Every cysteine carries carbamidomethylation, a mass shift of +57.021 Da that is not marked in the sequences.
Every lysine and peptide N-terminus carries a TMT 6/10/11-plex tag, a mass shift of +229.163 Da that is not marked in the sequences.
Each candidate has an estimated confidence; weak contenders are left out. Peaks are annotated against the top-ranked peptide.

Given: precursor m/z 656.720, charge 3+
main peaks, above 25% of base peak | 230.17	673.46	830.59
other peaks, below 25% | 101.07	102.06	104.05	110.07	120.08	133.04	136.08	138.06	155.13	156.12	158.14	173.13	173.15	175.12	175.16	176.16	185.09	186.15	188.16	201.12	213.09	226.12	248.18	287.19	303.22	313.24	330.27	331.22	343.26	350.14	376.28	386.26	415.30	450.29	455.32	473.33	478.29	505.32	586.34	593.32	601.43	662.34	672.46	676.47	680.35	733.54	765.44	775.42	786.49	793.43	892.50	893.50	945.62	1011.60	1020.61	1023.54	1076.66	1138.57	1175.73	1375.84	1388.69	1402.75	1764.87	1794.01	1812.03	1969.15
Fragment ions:
| m/z | ion |
|---|---|
| 376.28 | y1 |
| 733.54 | y2 |
| 830.59 | y3 |
| 945.62 | y4 |
| 1076.66 | y5 |
| 1175.73 | y6 |
| 1375.84 | y8 |
| 331.22 | b1 |
| 478.29 | b2 |
| 593.32 | b3 |
| 680.35 | b4 |
| 793.43 | b5 |
| 892.50 | b6 |
| 1023.54 | b7 |
| 1138.57 | b8 |
| 662.34 | b4-H2O |
| 775.42 | b5-H2O |
| 303.22 | a1 |
| 450.29 | a2 |
| 765.44 | a5 |
| 173.13 | int(SI-CO) |
| 185.09 | int(DP-CO) |
| 201.12 | int(SI) |
| 213.09 | int(DP) |
| 350.14 | int(FDS) |
| 455.32 | int(PK) |
| 104.05 | M immonium |
| 120.08 | F immonium |
| 230.17 | intact tag |
What it could be: {"TFDSIVMDPKK": "99%"}
Molecular formula: C81[13C]12H153N16[15N]3O24S
Calculated monoisotopic mass: 1967.1370 Da
Explained intensity: 65%
Cleavages seen: 10 of 10
Protein match: Protein disulfide-isomerase A4 (PDIA4, P13667)
Species: Homo sapiens
Neutral mass: 1967.138 Da
Residues whose order the peaks leave open: none

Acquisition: The sample was obtained from Homo sapiens. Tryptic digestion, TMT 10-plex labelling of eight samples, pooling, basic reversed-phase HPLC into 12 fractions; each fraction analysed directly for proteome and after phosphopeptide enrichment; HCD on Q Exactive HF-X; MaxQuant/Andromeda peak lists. Experimental condition: strain: iPSC line with NKX2-1 GFP and SFTPC tdTomato reporters; material: iPSC-derived alveolar epithelial type 2 cells; genotype: doxycycline-inducible KRAS G12D in AAVS1; extract: whole proteome; tmt mix: doxycycline vs vehicle. Enzymatic digestion was performed using trypsin. These spectra were measured on Q Exactive HF-X. Where isotope peaks gave a fragment's charge, it was converted to its singly charged m/z.